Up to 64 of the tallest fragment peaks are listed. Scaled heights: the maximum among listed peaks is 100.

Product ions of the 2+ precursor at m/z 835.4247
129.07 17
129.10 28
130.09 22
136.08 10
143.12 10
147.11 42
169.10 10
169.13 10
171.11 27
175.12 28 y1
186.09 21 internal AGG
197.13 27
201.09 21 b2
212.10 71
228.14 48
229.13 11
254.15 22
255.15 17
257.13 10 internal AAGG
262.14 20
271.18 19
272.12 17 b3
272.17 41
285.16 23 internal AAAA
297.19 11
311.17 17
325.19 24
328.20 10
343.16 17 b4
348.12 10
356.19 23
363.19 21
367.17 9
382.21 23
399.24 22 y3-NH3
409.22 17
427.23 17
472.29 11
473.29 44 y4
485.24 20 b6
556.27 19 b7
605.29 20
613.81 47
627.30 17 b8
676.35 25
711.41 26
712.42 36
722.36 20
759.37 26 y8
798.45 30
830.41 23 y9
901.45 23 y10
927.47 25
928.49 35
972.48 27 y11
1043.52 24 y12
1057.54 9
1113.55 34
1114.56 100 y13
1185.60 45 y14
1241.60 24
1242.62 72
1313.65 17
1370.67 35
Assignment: AEAAAAAAAAAAGGGDGLQR [99%]
Precursor mass error: +10.1 ppm
Cleavages seen: 12 of 19
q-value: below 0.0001
Protein match: Adenylate cyclase type 2 (ADCY2, A0ABI7YHY4)
Protein's organism: Felis catus

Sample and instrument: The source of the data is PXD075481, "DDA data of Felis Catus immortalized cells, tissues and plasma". Species of origin: Felis catus. Conditions of this sample: material: brain tissue; health: healthy. Enzyme: trypsin. For these measurements the instrument was Q Exactive HF and fragmentation was done by HCD.